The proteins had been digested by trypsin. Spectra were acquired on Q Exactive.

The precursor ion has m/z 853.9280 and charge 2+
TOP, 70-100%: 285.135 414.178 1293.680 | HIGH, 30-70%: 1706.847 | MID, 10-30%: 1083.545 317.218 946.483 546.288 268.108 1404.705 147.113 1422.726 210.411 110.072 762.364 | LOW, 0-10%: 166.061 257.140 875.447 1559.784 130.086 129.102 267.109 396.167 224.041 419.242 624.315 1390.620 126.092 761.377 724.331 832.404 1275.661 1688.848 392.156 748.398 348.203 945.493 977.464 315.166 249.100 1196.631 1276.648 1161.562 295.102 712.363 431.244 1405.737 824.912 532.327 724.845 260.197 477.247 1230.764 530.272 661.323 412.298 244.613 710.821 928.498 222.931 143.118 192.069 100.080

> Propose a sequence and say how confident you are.
FHEPLHALTDGGDGLK
Probability: 0.99

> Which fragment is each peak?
{"imm(H)": 110.072, "y1-18": 129.102, "y1-17": 130.086, "y1": 147.113, "int(HE-18)": 249.100, "a2": 257.140, "y2": 260.197, "int(HE)": 267.109, "b2": 285.135, "y3": 317.218, "int(PLH)": 348.203, "b3-18": 396.167, "b3": 414.178, "int(PLHA)": 419.242, "int(HEPL)": 477.247, "int(PLHAL)": 532.327, "y6": 546.288, "b5": 624.315, "y7": 661.323, "b14^2+": 724.331, "b6": 761.377, "y8": 762.364, "b7": 832.404, "y9": 875.447, "b8": 945.493, "y10": 946.483, "y11": 1083.545, "b10": 1161.562, "y12": 1196.631, "y13-18": 1275.661, "y13-17": 1276.648, "y13": 1293.680, "y14-18": 1404.705, "y14": 1422.726, "y15": 1559.784, "p": 1706.847}

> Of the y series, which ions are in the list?
y1, y2, y3, y6, y7, y8, y9, y10, y11, y12, y13, y14 and y15.